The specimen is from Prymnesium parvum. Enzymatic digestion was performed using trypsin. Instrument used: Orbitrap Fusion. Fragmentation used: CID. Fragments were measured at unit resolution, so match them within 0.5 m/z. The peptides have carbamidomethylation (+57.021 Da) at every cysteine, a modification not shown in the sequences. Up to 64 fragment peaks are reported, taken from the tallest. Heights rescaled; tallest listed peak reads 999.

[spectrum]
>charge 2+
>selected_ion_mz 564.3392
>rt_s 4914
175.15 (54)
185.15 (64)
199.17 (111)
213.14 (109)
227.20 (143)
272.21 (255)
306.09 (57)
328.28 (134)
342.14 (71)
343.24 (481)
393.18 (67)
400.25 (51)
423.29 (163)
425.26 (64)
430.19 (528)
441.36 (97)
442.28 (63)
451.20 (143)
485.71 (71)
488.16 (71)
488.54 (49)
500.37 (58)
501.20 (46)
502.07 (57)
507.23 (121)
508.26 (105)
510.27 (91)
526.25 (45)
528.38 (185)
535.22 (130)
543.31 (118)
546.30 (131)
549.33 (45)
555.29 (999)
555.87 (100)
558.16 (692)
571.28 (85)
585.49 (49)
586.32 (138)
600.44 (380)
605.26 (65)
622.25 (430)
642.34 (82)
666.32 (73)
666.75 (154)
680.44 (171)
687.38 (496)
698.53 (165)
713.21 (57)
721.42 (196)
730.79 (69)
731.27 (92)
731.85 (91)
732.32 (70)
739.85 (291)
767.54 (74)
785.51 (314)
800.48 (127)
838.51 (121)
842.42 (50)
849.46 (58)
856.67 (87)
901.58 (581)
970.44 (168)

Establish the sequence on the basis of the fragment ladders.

In neutral form, the 2+ precursor at m/z 564.3392 has a mass of 1126.664 Da.

y series | from C-terminus | start H2O + H+ (19.018):
y1 175.15: +156.13 = R
y2 272.21: +97.06 = P
y3 343.24: +71.03 = A
y4 430.19: +86.95 = S
y5 543.31: +113.12 = L/I
y6 600.44: +57.13 = G
y7 687.38: +86.94 = S
y8 800.48: +113.10 = L/I
y9 901.58: +101.10 = T
Last y ion to MH+: 226.09 = a gap, perhaps E + P, or L/I + L/I

b ladder, read from the N-terminal end, beginning with a proton (1.007):
b2 227.20: +226.19 = a gap, perhaps E + P, or L/I + L/I
b3 328.28: +101.08 = T
b4 441.36: +113.08 = L/I
b5 528.38: +87.02 = S
b6 585.49: +57.11 = G
b7 698.53: +113.04 = L/I
b8 785.51: +86.98 = S
b9 856.67: +71.16 = A
What remains between the final b ion and the whole peptide (MH+, less water)? 252.99 = a gap, perhaps P + R

These singly charged ions give only part of the sequence: [226.19 Da]TLSGLSAPR. Leu and Ile weigh the same, so both are written L.

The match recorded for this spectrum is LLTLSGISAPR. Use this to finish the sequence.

Gap 226.19 -> LL (226.168)
Whole peptide: calculated 1126.671 Da, measured 1126.664.

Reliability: 99%
Fragment matches:
m/z 555.29: p-H2O(2+)
m/z 901.58: y(9)
m/z 430.19: y(4)
m/z 687.38: y(7)
m/z 343.24: y(3)
m/z 600.44: y(6)
m/z 785.51: b(8)
m/z 272.21: y(2)
m/z 528.38: b(5)
m/z 680.44: b(7)-H2O
m/z 698.53: b(7)
m/z 423.29: b(4)-H2O
m/z 227.20: b(2)
m/z 451.20: y(9)(2+)
m/z 328.28: b(3)
m/z 800.48: y(8)
m/z 838.51: b(9)-H2O
m/z 543.31: y(5)
m/z 199.17: a(2)
m/z 441.36: b(4)
m/z 510.27: b(5)-H2O
m/z 856.67: b(9)
m/z 767.54: b(8)-H2O
m/z 500.37: a(5)
m/z 175.15: y(1)
m/z 585.49: b(6)
m/z 526.25: y(5)-NH3